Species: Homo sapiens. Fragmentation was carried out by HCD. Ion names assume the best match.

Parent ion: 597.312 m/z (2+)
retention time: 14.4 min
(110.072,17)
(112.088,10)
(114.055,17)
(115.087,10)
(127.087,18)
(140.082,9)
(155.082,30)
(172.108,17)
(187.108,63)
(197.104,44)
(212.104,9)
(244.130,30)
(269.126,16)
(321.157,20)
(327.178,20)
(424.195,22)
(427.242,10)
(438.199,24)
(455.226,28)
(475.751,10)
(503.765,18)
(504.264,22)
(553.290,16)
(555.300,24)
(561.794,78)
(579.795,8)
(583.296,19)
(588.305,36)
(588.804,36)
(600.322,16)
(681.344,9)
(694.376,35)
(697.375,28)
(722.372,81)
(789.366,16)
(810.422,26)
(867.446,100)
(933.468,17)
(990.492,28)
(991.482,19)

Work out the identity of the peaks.
ion	m/z
y2+ +PA	187.108
y3+ +G	244.130
y5+ +PN	455.226
y9+	810.422
y10+ +G	867.446
b1+ +[Acetyl]-A	114.055
b3+ +GR	327.178
b7+	583.296
b10++ +RPN	475.751
b11++ +G	504.264
y5-NH3+	438.199
y11-NH3++	503.765
b5-NH3+	424.195
b8-NH3+	722.372
b10-NH3+	933.468
b11-NH3+	990.492
a7+	555.300
precursor-H2O++	588.305
precursor-NH3++	588.804
internal-GP-CO	127.087
internal-GP	155.082
internal-PN	212.104
internal-PNG	269.126
R-NH3 immonium	112.088

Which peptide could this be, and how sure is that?
1) [Acetyl]-AGRGGAARPNGPA 0.99

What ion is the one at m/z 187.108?
m/z: 187.108 | Ion: y2+ | Description: the last 2 residues (PA), charge 1+

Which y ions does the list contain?
y2, y3, y5, y9 and y10.

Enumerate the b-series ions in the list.
b1, b3, b7, b10 and b11.